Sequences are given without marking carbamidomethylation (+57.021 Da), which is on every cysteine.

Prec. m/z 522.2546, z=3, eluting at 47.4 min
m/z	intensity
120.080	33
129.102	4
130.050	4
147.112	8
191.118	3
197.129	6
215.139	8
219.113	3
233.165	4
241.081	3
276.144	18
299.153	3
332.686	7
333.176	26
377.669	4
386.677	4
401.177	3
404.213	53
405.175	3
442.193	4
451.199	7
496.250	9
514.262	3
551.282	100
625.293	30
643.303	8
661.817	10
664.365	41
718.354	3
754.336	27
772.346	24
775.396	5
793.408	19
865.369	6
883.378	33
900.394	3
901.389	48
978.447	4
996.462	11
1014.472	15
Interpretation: EIRDEEQ[Deamidated]LFAGEK [confident, 99%]
PTMs: deamidation on Q7 | Formula: C67H105N17O26 | Monoisotopic mass: 1563.7417 Da | Backbone bonds with an ion: 10 of 12 | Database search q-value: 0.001 | Protein: Pre-mRNA-splicing factor ATP-dependent RNA helicase-like protein cdc28 (cdc28, Q10752) | Taxon: Schizosaccharomyces pombe | Neutral mass: 1563.742 Da
Identified fragments: immonium F 120.080, y1-H2O 129.102, y1 147.112, b3-H2O 2+ 191.118, a2 215.139, internal-FA 219.113, y5 2+ 276.144, y6 2+ 332.686, y3 333.176, b6-H2O 2+ 377.669, b6 2+ 386.677, internal-RDE 401.177, y4 404.213, internal-FAGE 405.175, b7-H2O 2+ 442.193, b7 2+ 451.199, b4-H2O 496.250, b4 514.262, y5 551.282, b5-H2O 625.293, b5 643.303, y11 2+ 661.817, y6 664.365, y12 2+ 718.354, b6-H2O 754.336, b6 772.346, y7-H2O 775.396, y7 793.408, b7-H2O 883.378, b7 901.389, b8-H2O 996.462, b8 1014.472

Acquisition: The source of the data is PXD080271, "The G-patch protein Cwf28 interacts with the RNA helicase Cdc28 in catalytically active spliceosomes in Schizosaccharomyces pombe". The sample analysed here came from Schizosaccharomyces pombe. Digest: trypsin. For these measurements the instrument was LTQ Orbitrap Elite and fragmentation was done by HCD.